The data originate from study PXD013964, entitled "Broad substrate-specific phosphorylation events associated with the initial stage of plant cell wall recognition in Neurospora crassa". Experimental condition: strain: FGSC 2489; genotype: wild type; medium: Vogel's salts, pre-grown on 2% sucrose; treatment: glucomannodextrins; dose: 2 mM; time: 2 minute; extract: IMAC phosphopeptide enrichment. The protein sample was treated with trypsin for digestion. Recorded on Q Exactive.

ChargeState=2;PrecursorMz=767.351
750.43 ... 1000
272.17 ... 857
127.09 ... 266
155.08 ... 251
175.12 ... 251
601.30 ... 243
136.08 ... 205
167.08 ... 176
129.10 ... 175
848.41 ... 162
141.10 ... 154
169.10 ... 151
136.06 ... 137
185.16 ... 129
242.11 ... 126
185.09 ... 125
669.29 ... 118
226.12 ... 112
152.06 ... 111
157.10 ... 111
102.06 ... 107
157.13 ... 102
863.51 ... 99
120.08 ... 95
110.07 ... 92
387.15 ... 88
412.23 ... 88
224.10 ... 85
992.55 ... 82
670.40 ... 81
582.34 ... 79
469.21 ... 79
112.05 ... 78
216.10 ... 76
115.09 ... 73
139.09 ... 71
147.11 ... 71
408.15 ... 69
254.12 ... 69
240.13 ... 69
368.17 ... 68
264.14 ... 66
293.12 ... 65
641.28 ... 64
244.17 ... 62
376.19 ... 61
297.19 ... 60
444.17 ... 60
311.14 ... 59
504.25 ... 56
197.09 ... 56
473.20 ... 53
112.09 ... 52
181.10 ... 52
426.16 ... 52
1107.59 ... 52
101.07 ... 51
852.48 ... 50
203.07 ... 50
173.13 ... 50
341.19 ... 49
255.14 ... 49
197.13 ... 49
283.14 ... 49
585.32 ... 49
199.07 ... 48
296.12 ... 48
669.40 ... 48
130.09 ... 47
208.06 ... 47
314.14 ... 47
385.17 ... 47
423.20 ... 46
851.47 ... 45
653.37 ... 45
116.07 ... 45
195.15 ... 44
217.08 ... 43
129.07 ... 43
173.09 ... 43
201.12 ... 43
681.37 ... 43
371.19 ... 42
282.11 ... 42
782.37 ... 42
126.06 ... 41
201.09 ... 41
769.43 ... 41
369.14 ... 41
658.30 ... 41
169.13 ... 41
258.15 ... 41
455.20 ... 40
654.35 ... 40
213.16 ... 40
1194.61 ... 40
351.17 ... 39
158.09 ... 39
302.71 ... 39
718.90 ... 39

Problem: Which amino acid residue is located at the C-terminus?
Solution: R = arginine.

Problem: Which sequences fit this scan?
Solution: GPSSDELPAGLAS[+79.9663]PR (prob. 99%)

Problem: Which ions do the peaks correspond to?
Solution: 175.12 is y(1), 272.17 is y(2), 848.41 is y(8), 155.08 is b(2), 242.11 is b(3), 444.17 is b(5), 158.09 is y(1)-NH3, 255.14 is y(2)-NH3, 412.23 is y(4)-H3PO4, 582.34 is y(6)-H3PO4, 653.37 is y(7)-H3PO4, 750.43 is y(8)-H3PO4, 863.51 is y(9)-H3PO4, 992.55 is y(10)-H3PO4, 1194.61 is y(12)-H3PO4, 224.10 is b(3)-H2O, 311.14 is b(4)-H2O, 426.16 is b(5)-H2O, 127.09 is a(2), 101.07 is int. AG-CO, 129.07 is int. AG, 141.10 is int. PA-CO, 157.10 is int. PS-CO, 167.08 is int. PS-H2O, 169.10 is int. PA, 185.09 is int. PS, 203.07 is int. SD, 226.12 is int. PAG, 387.15 is int. PSSD, 102.06 is immonium E, 112.09 is immonium R-NH3

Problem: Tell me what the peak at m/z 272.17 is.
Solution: The ion observed at m/z 272.17 is y(2). It represents the last 2 residues (PR), charge 1+.

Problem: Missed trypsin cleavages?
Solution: None present.

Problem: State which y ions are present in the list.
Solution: y1, y2 and y8.

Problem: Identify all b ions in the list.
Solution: b2, b3 and b5.